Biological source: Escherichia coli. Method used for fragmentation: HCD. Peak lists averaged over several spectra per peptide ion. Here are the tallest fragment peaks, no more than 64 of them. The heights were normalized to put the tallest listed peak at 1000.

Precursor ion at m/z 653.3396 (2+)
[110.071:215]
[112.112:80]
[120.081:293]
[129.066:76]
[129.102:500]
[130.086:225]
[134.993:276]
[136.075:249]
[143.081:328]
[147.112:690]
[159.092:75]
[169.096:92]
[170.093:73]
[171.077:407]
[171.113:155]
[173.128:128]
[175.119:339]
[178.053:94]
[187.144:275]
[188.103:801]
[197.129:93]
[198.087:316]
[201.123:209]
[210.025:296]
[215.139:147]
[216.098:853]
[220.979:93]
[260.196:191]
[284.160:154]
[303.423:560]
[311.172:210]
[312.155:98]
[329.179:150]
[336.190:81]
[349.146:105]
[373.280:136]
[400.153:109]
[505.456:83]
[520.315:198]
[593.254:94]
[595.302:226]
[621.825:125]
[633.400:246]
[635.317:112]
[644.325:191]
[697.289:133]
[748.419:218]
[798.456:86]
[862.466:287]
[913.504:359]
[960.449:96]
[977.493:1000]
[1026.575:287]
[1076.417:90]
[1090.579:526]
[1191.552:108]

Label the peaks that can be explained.
y(1) +K 147.112
y(2) +I 260.196
y(3) +L 373.280
y(4) +M[Oxidation] 520.315
y(5) +I 633.400
y(6) +D 748.419
y(7) +N 862.466
y(8) +N[Deamidated] 977.493
y(9) +L 1090.579
b(2) +NT 216.098
b(3) +L 329.179
y(1)-H2O 129.102
y(1)-NH3 130.086
y(8)-CH4SO 913.504
y(9)-CH4SO 1026.575
b(2)-H2O 198.087
b(3)-H2O 311.172
b(3)-NH3 312.155
a(2) 188.103
precursor-H2O^2+ 644.325
internal-TL-CO 187.144
internal-TL-H2O 197.129
internal-TL 215.139

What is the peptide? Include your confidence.
NTLN[Deamidated]NDIM[Oxidation]LIK (90%); NTLNN[Deamidated]DIM[Oxidation]LIK (5%)

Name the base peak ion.
At m/z 977.493: y(8), corresponding to the last 8 residues (NNDIMLIK), charge 1+.